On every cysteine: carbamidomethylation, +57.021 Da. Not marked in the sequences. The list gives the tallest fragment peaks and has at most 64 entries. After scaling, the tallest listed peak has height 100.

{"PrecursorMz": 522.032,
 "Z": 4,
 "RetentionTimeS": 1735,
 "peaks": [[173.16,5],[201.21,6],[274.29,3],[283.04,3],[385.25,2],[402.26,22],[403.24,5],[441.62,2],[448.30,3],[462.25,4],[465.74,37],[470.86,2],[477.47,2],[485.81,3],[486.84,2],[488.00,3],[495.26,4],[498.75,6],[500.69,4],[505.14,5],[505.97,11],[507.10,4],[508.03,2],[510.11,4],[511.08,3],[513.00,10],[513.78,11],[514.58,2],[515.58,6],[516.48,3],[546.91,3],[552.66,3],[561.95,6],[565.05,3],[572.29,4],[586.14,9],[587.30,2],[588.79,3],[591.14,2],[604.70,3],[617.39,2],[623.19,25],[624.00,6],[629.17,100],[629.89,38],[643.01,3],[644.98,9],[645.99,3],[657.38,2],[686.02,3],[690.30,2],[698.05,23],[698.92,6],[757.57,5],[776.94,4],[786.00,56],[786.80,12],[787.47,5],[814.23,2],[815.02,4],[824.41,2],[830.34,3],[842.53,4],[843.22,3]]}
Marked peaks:
y2 +VR 274.29
y3 +Q 402.26
y5 +GI 572.29
y10 2+ 565.05
y11 2+ +C 644.98
y15 3+ 586.14
b2 +SL 201.21
b14 2+ 786.00
y16-H2O 3+ 623.19
a2 173.16
y3 isotope 403.24
Peptide candidates:
1) SLEKPLECIKGEEGIQVR (firm, 99%)
Chemical formula: C89H153N25O30S
Calculated monoisotopic mass: 2084.0936 Da
Protein: Thrombospondin type-1 domain-containing protein 7A (THSD7A, Q9UPZ6)
Taxon: Homo sapiens
Precursor neutral mass: 2084.099 Da
Order taken from the database: S1-L2, K4-E7, I9-E13, V17-R18

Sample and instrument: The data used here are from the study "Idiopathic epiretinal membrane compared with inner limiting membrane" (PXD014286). Organism of origin: Homo sapiens. Conditions of this sample: material: epiretinal membrane; clinical group: idiopathic epiretinal membrane. Digestion of the proteins employed trypsin. Fragment spectra were generated by CID and measured on Orbitrap Fusion. MS2 resolution: low (0.5 m/z tolerance).